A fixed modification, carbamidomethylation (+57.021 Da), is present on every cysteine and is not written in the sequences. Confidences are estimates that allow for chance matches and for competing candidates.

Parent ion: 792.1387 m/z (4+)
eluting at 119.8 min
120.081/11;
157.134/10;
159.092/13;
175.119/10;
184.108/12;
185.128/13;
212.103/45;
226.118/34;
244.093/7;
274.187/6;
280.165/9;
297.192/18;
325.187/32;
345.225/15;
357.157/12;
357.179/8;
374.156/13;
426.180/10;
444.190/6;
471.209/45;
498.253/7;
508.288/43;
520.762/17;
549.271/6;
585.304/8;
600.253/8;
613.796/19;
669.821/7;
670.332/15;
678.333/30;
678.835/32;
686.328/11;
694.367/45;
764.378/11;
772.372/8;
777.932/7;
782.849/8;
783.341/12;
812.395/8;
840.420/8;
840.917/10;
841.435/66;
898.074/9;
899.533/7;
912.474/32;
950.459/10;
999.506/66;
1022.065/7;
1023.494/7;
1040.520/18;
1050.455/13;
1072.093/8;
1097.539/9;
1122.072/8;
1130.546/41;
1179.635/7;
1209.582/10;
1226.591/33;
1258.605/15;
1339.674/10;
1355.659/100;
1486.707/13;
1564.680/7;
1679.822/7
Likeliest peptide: IAATME(-18.01)NAQKGEIM(+15.99)PNIPQMSAFWYAVR
How sure: 50%
Other candidates: IAAT(-18.01)MENAQKGEIM(+15.99)PNIPQMSAFWYAVR (35%); none of these (15%)
Protein match: Maltose/maltodextrin-binding periplasmic protein (malE, P0AEX9); Location: 343-370; Precursor neutral mass: 3164.526 Da
Assigned peaks, assuming the first: Imm-F (120.081) | a2 (157.134) | Imm-W (159.092) | y1 (175.119) | internal PN-CO (184.108) | b2 (185.128) | internal PN (212.103) | internal PQ (226.118) | y2 (274.187) | internal PNI (325.187) | y3 (345.225) | internal PQM (357.157) | internal PQMS (444.190) | y4 (508.288) | b10++ (520.762) | b11++ (549.271) | b12++ (613.796) | y11-NH3++ (669.821) | b13++ (670.332) | y11++ (678.333) | y11++ M+1 (678.835) | y5 (694.367) | y14++ (840.420) | y14++ M+1 (840.917) | y6 (841.435) | y7 (912.474) | y8 (999.506) | b10-NH3 (1023.494) | b10 (1040.520) | b11 (1097.539) | y9 (1130.546) | b12 (1226.591) | y10 (1258.605) | b13 (1339.674) | y11 (1355.659) | b14 (1486.707) | y14 (1679.822)

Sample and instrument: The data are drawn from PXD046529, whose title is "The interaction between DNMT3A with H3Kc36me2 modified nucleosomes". Organism of origin: Homo sapiens. Sample details: material: recombinant DNMT3A1 (1-427) in complex with H3Kc36me2 nucleosomes; treatment: EDC/sulfo-NHS cross-linking; extract: gel bands above DNMT3A1 1-427, tryptic digest. Digestion enzyme: trypsin. Instrument of acquisition: Orbitrap Fusion Lumos.